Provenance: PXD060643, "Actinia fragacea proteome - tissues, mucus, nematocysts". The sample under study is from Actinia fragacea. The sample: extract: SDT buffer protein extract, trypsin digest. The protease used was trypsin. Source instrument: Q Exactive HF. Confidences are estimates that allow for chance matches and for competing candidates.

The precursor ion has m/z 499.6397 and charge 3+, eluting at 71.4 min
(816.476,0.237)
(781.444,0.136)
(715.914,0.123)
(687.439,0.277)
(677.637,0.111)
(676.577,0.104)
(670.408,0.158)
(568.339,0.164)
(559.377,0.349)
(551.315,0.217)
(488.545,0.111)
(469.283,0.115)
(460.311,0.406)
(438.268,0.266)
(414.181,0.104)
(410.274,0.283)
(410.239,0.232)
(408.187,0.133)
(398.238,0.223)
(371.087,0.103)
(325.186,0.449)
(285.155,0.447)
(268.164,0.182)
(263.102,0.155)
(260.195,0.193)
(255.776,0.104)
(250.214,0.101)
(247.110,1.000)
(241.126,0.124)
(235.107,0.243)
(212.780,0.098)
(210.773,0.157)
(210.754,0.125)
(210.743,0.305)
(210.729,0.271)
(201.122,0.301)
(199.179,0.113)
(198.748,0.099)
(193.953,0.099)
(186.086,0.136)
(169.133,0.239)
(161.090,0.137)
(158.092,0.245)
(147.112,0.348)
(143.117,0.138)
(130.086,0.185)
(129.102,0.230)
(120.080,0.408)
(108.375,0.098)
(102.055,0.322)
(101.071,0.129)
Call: NAVLLGLEQVSIIK (prob. 99%)
Modified residues: none
Theoretical neutral mass: 1495.8974 Da
Matched intensity: 39%
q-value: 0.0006
Protein match: Dipeptidase (LOC116300606, A0A6P8IF70)
Location: 100-113
Precursor neutral mass: 1495.897 Da
Order not shown by the fragments: N1-A2, L5-G6, S11-I12
Peak labels:
285.155 b_3
460.311 y_4
559.377 y_5
147.112 y_1
102.055 imm. E
687.439 y_6
158.092 a_2
816.476 y_7
129.102 y_1-18
398.238 b_4
551.315 b_6-17
260.195 y_2
130.086 y_1-17
568.339 b_6
670.408 y_6-17
186.086 b_2
101.071 imm. Q